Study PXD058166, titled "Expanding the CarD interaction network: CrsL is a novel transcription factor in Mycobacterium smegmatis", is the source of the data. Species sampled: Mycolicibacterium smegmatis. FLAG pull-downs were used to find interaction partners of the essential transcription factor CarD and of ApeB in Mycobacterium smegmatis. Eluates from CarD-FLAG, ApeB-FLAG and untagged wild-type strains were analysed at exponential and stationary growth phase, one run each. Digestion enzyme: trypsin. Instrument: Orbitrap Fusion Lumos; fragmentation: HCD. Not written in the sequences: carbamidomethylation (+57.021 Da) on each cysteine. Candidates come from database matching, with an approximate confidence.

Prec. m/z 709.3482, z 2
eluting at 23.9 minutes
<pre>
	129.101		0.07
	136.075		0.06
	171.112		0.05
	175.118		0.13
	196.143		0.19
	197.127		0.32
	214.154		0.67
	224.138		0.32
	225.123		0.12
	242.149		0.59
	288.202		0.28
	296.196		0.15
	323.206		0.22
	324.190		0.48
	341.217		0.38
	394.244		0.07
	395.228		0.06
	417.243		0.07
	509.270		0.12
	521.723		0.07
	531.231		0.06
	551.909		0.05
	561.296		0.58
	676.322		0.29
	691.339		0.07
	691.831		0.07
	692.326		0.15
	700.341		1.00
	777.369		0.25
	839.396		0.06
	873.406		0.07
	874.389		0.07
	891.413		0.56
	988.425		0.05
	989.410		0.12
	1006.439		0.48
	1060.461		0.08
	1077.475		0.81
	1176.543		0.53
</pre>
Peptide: QLVADNTDGSEIR (firm, 99%)
Calculated monoisotopic mass: 1416.6845 Da
Cleavages seen: 10 of 12
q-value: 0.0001
Observed mass: 1416.682 Da
Order taken from the database: Q1-L2, G9-S10
Assignments:
<pre>
	129.101		0.07 ?
	136.075		0.06 ?
	171.112		0.05 VA internal
	175.118		0.13 y1
	196.143		0.19 ?
	197.127		0.32 ?
	214.154		0.67 a2
	224.138		0.32 b2-18
	225.123		0.12 b2-17
	242.149		0.59 b2
	288.202		0.28 y2
	296.196		0.15 ?
	323.206		0.22 b3-18
	324.190		0.48 b3-17
	341.217		0.38 b3
	394.244		0.07 b4-18
	395.228		0.06 b4-17
	417.243		0.07 y3
	509.270		0.12 b5-18
	521.723		0.07 ?
	531.231		0.06 ?
	551.909		0.05 ?
	561.296		0.58 y5
	676.322		0.29 y6
	691.339		0.07 ?
	691.831		0.07 ?
	692.326		0.15 ?
	700.341		1.00 precursor-18^2+
	777.369		0.25 y7
	839.396		0.06 ?
	873.406		0.07 y8-18
	874.389		0.07 y8-17
	891.413		0.56 y8
	988.425		0.05 y9-18
	989.410		0.12 y9-17
	1006.439		0.48 y9
	1060.461		0.08 ?
	1077.475		0.81 y10
	1176.543		0.53 y11
</pre>